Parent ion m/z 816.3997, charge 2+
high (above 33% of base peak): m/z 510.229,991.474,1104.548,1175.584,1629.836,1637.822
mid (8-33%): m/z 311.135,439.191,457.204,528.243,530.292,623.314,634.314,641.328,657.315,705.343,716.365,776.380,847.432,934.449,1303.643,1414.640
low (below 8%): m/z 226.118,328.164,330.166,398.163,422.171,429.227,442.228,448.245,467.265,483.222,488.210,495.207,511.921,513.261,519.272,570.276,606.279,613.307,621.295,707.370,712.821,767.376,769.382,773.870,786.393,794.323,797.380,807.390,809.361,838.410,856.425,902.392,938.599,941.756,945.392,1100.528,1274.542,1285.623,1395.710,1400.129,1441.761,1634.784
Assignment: EAQQALGSAAADATEAK
Confidence: firm
PTMs: none
Chemical formula: C66H110N20O28
Calculated monoisotopic mass: 1630.7798 Da
Error: +3.1 ppm
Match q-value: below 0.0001
Measured neutral mass: 1630.785 Da
Residues whose order the peaks leave open: E1-A2, A16-K17
Ion assignments: 448.25 -> y4, 519.27 -> y5, 634.31 -> y6, 705.34 -> y7, 776.38 -> y8, 847.43 -> y9, 934.45 -> y10, 991.47 -> y11, 1104.55 -> y12, 1175.58 -> y13, 1303.64 -> y14, 716.37 -> y15^2, 457.20 -> b4, 528.24 -> b5, 641.33 -> b6, 856.43 -> b9, 1285.62 -> b14, 1414.64 -> b15, 330.17 -> y3-NH3, 311.14 -> b3-H2O, 439.19 -> b4-H2O, 510.23 -> b5-H2O, 623.31 -> b6-H2O, 767.38 -> b8-H2O, 838.41 -> b9-H2O, 807.39 -> precursor-H2O^2, 328.16 -> internal-AQQ

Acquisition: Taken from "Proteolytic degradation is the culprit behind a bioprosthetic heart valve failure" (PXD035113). The sample comes from Homo sapiens. The protease here was trypsin. What were the spectra measured on? maXis.